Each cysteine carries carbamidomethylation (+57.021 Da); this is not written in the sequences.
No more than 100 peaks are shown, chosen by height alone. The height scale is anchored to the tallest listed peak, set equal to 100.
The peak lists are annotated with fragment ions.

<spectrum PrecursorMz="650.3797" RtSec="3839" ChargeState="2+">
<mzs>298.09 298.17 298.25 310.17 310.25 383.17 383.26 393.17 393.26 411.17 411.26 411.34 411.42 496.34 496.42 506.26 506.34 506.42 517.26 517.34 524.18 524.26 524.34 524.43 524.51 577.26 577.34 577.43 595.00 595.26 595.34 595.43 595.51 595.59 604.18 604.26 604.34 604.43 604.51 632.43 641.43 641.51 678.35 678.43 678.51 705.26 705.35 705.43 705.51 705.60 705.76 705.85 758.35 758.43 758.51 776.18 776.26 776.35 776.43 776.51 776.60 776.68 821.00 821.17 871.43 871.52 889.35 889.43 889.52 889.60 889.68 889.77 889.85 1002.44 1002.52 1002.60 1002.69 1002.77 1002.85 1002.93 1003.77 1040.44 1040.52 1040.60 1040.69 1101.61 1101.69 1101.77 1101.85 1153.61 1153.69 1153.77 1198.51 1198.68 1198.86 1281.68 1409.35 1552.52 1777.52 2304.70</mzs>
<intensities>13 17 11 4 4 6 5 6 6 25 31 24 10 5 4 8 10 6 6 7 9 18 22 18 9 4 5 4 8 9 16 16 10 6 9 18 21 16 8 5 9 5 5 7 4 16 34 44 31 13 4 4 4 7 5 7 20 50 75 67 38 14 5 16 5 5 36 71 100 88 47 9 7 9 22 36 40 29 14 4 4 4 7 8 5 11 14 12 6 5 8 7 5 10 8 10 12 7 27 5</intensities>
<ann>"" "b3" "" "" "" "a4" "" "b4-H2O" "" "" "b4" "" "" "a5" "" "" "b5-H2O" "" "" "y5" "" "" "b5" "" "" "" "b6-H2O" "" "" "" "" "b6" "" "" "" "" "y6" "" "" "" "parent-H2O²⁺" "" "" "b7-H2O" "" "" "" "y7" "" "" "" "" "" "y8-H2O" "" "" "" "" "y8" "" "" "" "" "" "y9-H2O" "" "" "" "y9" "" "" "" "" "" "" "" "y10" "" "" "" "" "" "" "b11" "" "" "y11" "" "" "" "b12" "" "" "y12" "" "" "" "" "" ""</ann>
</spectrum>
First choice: TPVIIATSEGAIK (prob. 0.99)
Mods: none | Theoretical neutral mass: 1298.7446 Da | Precursor mass error: +0.2 ppm | Matched intensity: 29% | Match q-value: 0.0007 | Neutral mass: 1298.745 Da | Order not fixed by the main ion series: E9-A11

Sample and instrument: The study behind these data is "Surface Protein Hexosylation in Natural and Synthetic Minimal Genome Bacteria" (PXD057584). Species listed for the study: Mycoplasmoides genitalium G37 and Mycoplasma mycoides subsp. capri str. GM12. Sample details: strain: JCVI-Syn3A; material: membrane-enriched cell fraction; genotype: synthetic minimal genome; medium: SP4 medium with 3 mg/mL maltose; time: stationary phase; extract: trypsin/Lys-C digest, C18 cleanup. Digestion of the proteins employed trypsin. Spectra from LTQ Orbitrap Velos Pro. Low-resolution MS/MS; allow 0.5 m/z on fragment masses.